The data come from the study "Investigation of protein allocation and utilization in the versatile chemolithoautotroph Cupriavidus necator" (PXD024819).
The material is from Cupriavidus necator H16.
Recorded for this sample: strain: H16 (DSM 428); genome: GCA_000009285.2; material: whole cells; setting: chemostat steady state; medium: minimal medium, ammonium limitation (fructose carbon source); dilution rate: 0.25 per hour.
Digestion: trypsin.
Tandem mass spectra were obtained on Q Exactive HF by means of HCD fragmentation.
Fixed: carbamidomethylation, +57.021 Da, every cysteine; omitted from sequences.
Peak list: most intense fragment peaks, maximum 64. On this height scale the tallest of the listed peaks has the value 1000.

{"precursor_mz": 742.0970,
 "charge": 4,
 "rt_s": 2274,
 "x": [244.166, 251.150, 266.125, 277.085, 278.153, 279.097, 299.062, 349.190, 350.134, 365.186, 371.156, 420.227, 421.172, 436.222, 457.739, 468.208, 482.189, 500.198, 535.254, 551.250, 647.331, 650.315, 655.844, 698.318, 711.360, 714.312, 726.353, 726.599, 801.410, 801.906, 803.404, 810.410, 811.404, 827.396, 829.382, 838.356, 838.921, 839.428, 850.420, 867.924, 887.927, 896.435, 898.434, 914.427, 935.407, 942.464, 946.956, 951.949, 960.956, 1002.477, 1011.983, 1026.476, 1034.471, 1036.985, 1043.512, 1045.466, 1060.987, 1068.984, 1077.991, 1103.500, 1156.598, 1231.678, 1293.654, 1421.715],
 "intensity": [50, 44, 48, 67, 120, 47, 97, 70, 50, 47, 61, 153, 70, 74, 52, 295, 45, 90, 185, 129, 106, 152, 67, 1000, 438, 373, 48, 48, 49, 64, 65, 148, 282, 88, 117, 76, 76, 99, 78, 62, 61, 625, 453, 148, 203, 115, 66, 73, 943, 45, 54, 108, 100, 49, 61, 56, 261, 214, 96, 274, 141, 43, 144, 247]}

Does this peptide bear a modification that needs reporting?
Yes. Modification list: oxidation on M20.

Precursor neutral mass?
By the relation M = (m/z − 1.00728) × 4, M is 2964.359 Da.

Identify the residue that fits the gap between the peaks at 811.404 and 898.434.
A residue mass of 87.032, that of serine (S), matches the observed gap of 87.030.

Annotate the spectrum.
278.153 [y2], 349.190 [y3], 420.227 [y4], 535.254 [y5], 698.318 [y6], 811.404 [y7], 898.434 [y8], 1045.466 [y9], 829.382 [b9], 942.464 [b10], 1043.512 [b11], 1156.598 [b12], 1293.654 [b13], 647.331 [b13(2+)], 1421.715 [b14], 711.360 [b14(2+)], 810.410 [b16(2+)], 838.921 [b17(2+)], 896.435 [b18(2+)], 960.956 [b19(2+)], 1034.471 [b20(2+)], 1077.991 [b21(2+)], 1026.476 [b11-NH3], 801.410 [b16-H2O(2+)], 887.927 [b18-NH3(2+)], 951.949 [b19-H2O(2+)], 251.150 [int LH], 266.125 [int HQ], 277.085 [int EM(ox)], 279.097 [int YD], 350.134 [int YDA], 371.156 [int PTGD], 421.172 [int YDAA], 500.198 [int PTGDE], 801.906 [b16-H2O(2+) iso1], 839.428 [b17(2+) iso1]

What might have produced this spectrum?
- ADGSRVEGGITLHQPTGDEM(ox)SIYDAAMK - very high

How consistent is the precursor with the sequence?
The computed m/z is 742.0971; the error is therefore -0.1 ppm.